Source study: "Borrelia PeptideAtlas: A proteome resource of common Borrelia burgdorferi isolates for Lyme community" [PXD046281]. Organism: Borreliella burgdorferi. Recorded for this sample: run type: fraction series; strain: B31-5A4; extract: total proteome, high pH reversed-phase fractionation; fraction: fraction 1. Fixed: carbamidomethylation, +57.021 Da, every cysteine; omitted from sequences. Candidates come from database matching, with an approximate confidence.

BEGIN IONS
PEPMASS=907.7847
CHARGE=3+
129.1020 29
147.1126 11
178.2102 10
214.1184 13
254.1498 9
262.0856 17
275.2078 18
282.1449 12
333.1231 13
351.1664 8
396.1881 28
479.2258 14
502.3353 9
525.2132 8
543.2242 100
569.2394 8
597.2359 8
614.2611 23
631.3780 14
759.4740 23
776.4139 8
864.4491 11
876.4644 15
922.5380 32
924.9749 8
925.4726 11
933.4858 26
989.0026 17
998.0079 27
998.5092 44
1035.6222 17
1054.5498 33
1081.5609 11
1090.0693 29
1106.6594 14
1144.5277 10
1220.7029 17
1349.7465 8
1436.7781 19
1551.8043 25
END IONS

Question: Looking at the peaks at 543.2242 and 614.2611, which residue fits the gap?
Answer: Gap: 71.0369 | Match: alanine (A) | Residue mass: 71.0371

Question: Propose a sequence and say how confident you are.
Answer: (-17.03)-QAVNM(+15.99)ALENSLDSENALYKENIKK
Match confidence: near certain

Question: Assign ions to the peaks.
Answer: 543.22 is b_5, 998.51 is y_17++ iso1, 1054.55 is y_18++, 922.54 is y_7, 129.10 is y_1-H2O, 1090.07 is y_19++, 396.19 is b_4, 998.01 is y_17++, 933.49 is y_16++, 1551.80 is y_13, 614.26 is b_6, 759.47 is y_6, 1436.78 is y_12, 275.21 is y_2, 989.00 is y_17-H2O++, 1035.62 is y_8, 262.09 is int NM(+15.99), 1220.70 is y_10, 876.46 is y_15++, 631.38 is y_5, 1106.66 is y_9, 479.23 is b_5-CH4SO, 214.12 is int VN, 333.12 is int NM(+15.99)A, 282.14 is b_3, 925.47 is y_16-NH3++ iso1, 1081.56 is y_19-NH3++, 147.11 is y_1, 502.34 is y_4, 254.15 is a_3, 1349.75 is y_11, 924.97 is y_16-NH3++, 597.24 is b_6-NH3, 525.21 is b_5-H2O

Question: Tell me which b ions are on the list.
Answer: b3, b4, b5 and b6.